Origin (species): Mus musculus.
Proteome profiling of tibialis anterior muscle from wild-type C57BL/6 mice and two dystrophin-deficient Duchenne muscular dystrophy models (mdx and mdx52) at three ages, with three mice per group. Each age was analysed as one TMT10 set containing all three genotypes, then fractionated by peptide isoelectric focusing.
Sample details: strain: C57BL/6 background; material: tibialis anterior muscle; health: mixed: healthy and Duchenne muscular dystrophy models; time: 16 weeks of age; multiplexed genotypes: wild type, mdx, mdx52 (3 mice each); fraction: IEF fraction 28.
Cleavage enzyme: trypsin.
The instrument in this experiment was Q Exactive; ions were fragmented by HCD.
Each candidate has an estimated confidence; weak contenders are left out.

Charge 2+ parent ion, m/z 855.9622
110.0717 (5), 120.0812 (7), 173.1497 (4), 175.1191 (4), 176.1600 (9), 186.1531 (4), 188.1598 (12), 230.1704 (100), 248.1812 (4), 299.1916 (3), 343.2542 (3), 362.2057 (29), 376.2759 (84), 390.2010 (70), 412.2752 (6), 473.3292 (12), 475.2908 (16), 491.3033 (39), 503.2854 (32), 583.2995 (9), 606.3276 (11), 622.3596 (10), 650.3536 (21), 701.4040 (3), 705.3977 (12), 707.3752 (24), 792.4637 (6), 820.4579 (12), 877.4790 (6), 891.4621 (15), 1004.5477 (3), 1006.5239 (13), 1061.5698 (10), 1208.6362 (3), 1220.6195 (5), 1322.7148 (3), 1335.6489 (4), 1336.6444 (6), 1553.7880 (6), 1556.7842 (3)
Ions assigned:
y1 +K[+229.1629]: 376.2759
y2 +D: 491.3033
y3 +D: 606.3276
y4 +V: 705.3977
y6 +GE: 891.4621
y7 +L: 1004.5477
y8 +G: 1061.5698
y9 +F: 1208.6362
b1 +[+229.1629]-C[+57.0215]: 390.2010
b2 +L: 503.2854
b3 +F: 650.3536
b4 +G: 707.3752
b5 +L: 820.4579
b6 +G: 877.4790
b7 +E: 1006.5239
b9 +VD: 1220.6195
b10 +D: 1335.6489
a1: 362.2057
a2: 475.2908
a3: 622.3596
a5: 792.4637
F immonium: 120.0812
whole tag: 230.1704
b10 isotope: 1336.6444
Peptide candidates: {"[+229.1629]-C[+57.0215]LFGLGEVDDK[+229.1629]": "very strong"}
Modified residues: a TMT 6/10/11-plex tag on the N-terminus, carbamidomethylation on C1 and a TMT 6/10/11-plex tag on K11 | Error: +2.0 ppm | Share of listed intensity explained: 86% | Bond coverage: 10 of 10 | Measured neutral mass: 1709.910 Da